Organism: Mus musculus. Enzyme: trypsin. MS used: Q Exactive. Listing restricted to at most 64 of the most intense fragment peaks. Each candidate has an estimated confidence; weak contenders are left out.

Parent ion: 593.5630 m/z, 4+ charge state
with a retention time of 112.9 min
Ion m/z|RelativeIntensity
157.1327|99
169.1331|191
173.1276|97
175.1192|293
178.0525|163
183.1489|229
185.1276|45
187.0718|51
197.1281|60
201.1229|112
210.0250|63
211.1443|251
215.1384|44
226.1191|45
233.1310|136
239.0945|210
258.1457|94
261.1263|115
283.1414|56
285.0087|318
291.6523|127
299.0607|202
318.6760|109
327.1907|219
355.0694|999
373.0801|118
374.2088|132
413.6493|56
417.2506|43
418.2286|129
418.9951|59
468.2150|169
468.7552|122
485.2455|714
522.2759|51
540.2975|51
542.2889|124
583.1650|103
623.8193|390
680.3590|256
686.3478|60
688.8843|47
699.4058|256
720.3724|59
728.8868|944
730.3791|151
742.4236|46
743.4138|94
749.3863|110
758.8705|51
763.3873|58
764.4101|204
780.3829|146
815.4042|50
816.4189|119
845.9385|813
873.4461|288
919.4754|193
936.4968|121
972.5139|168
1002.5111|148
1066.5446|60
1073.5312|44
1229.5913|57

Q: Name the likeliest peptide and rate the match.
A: NKQNPVYAPLYFPEELHRR
How sure: confident

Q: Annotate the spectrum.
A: 175.12 is y1; 936.50 is y7; 468.76 is y7++; 542.29 is y8++; 623.82 is y9++; 680.36 is y10++; 728.89 is y11++; 764.41 is y12++; 845.94 is y13++; 485.25 is b4; 291.65 is b5++; 919.48 is y7-NH3; 1066.54 is y8-NH3; 1229.59 is y9-NH3; 720.37 is y11-NH3++; 226.12 is b2-NH3; 468.22 is b4-NH3; 283.14 is b5-NH3++; 169.13 is int. PV-CO; 183.15 is int. PL-CO; 197.13 is int. PV; 211.14 is int. PL; 374.21 is int. PLY

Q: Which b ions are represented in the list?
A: b4 and b5.

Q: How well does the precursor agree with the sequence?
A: -0.2 ppm, based on a calculated m/z of 593.5631.